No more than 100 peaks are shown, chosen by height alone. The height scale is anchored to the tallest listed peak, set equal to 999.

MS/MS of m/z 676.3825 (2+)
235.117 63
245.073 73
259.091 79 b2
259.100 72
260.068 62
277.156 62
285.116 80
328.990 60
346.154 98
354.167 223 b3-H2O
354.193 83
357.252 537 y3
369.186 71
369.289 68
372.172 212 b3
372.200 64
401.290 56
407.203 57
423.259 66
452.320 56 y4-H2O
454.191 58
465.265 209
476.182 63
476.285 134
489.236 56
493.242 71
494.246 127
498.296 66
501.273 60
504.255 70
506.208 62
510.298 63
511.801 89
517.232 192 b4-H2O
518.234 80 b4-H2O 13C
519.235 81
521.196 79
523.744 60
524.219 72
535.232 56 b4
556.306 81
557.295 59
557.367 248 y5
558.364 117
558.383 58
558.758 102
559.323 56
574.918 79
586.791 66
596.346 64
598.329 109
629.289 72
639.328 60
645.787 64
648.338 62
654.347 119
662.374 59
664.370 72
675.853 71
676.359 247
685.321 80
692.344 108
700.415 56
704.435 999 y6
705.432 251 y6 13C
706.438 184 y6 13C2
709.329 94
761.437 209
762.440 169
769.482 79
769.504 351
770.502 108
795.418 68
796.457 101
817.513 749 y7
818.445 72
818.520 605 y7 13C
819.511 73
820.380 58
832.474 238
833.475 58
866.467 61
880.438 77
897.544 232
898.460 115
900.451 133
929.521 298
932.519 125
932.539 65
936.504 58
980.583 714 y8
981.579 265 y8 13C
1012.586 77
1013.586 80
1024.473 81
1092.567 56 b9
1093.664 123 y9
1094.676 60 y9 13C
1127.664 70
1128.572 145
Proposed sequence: EEIYLFSLPIK
Confidence: secure, 99%
Elemental formula: C66H102N12O18
Mass error: +5.1 ppm
Backbone bonds with an ion: 7 of 10
Source protein: Small ribosomal subunit protein uS5 (RPS2, P15880)
Taxon: Homo sapiens
Termini: one end was not made by the enzyme
Residues the ladder does not order: S7-L8, I10-K11

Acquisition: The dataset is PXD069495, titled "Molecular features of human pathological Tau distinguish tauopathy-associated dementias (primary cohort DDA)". Organism: Homo sapiens. Experimental condition: material: cerebral cortex; clinical group: chronic traumatic encephalopathy; extract: sarkosyl-insoluble fraction. Digested with trypsin. Which instrument? timsTOF Pro.